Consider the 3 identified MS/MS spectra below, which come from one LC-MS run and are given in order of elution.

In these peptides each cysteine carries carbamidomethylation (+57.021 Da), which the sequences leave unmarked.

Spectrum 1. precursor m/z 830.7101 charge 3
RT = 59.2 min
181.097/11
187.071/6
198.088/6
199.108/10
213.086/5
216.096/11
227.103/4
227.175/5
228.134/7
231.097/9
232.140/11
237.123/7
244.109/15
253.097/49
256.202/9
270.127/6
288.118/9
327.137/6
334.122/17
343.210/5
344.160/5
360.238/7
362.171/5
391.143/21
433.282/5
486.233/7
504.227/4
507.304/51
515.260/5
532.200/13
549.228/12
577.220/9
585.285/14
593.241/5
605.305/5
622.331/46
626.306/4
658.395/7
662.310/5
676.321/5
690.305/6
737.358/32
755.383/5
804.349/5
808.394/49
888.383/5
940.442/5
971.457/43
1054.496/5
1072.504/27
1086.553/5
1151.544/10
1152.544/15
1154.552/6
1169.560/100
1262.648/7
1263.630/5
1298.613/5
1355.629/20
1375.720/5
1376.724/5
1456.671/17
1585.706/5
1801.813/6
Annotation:
232.140	y2 +GR
360.238	y3 +K
507.304	y4 +F
622.331	y5 +D
737.358	y6 +D
808.394	y7 +A
971.457	y8 +Y
486.233	y8^2
1072.504	y9 +T
1169.560	y10 +P
585.285	y10^2
1298.613	y11 +E
1355.629	y12 +G
1456.671	y13 +T
1585.706	y14 +E
334.122	b2 +WM[Oxidation]
391.143	b3 +G
577.220	b4 +W
690.305	b5 +I
804.349	b6 +N
343.210	y3-NH3
605.305	y5-NH3
1054.496	y9-H2O
1151.544	y10-H2O
626.306	b5-CH4SO
549.228	a4
662.310	a5
181.097	int(PT-H2O)
187.071	int(GE)
198.088	int(NT-H2O)
199.108	int(PT)
213.086	int(TE-H2O)
216.096	int(NT)
227.103	int(EP)
228.134	int(IN)
231.097	int(TE)
244.109	int(GW)
288.118	int(ETG)
344.160	int(PTY-H2O)
362.171	int(PTY)
504.227	int(M[Oxidation]GWI)
515.260	int(WINT)
Sequence: WM[Oxidation]GWINTETGEPTYADDFKGR - confident, 98%
Formula: C111H156N28O36S; Theoretical neutral mass: 2489.0958 Da; Precursor mass error: +5.1 ppm; Observed mass: 2489.108 Da

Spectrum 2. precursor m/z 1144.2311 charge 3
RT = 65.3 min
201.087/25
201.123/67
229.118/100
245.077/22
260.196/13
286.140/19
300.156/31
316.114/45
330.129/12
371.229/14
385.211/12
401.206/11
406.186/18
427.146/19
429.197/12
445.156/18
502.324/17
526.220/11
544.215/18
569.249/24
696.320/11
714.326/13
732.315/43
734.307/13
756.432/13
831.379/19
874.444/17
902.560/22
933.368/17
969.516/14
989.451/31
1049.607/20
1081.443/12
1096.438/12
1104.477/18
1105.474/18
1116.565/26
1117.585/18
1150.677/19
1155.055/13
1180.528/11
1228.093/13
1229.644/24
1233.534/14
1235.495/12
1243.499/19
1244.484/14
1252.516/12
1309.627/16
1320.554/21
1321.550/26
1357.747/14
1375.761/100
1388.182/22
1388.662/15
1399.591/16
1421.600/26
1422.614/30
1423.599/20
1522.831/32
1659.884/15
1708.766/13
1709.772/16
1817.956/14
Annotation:
260.196	y2 +IK
502.324	y4 +LE
1049.607	y10
1375.761	y13 +PQT
1522.831	y14 +F
1659.884	y15 +H
1817.956	y17 +GT
1228.093	y21^2
1309.627	y22^2 +Y
229.118	b2 +VE
300.156	b3 +A
429.197	b4 +E
714.326	b7 +DLG
371.229	y3-H2O
1357.747	y13-H2O
526.220	b5-H2O
696.320	b7-H2O
201.123	a2
401.206	a4
286.140	int(DLG)
316.114	int(AED)
330.129	int(EAE)
385.211	int(DLGV)
445.156	int(EAED)
Sequence: VEAEDLGVYYCWQGTHFPQTFGGGTKLEIK - fairly confident, 90%
Formula: C157H228N38O47S; Theoretical neutral mass: 3429.6340 Da; Precursor mass error: +10.9 ppm; Observed mass: 3429.671 Da

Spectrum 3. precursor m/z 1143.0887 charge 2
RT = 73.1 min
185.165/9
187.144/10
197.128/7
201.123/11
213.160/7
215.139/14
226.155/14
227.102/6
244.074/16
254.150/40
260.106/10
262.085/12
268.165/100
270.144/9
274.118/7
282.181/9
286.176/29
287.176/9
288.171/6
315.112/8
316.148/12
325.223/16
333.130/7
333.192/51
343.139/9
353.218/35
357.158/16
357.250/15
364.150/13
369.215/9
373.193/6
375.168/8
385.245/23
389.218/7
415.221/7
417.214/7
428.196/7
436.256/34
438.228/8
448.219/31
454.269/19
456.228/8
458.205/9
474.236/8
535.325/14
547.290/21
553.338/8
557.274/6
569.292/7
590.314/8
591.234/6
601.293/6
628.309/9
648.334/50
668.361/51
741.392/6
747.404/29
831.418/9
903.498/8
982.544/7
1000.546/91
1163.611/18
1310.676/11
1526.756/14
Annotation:
333.192	y2 +WK
448.219	y3 +D
547.290	y4 +V
648.334	y5 +T
747.404	y6 +V
903.498	y8 +GV
1000.546	y9 +P
1163.611	y10 +Y
1310.676	y11 +F
1526.756	y13 +TD
286.176	b3 +ATL
385.245	b4 +V
982.544	y9-H2O
268.165	b3-H2O
628.309	b6-H2O
741.392	b7-H2O
357.250	a4
185.165	int(LV-CO)
187.144	int(TL-CO)
197.128	int(TL-H2O)
201.123	int(VT)
213.160	int(LV)
215.139	int(TL)
244.074	int(CT-H2O)
254.150	int(PGV)
260.106	int(VC)
262.085	int(CT)
316.148	int(TVD)
353.218	int(PGVV)
357.158	int(CTI-H2O)
364.150	int(TDF)
373.193	int(LVC)
375.168	int(CTI)
415.221	int(VTVD)
417.214	int(YPGV)
454.269	int(PGVVT)
474.236	int(TLVC)
553.338	int(PGVVTV)
Sequence: ATLVCTITDFYPGVVTVDWK - confident, 99%
Formula: C106H161N23O31S; Theoretical neutral mass: 2284.1450 Da; Precursor mass error: +7.8 ppm; Observed mass: 2284.163 Da

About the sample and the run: The enzyme used for digestion was trypsin. Instrument: Q Exactive, HCD.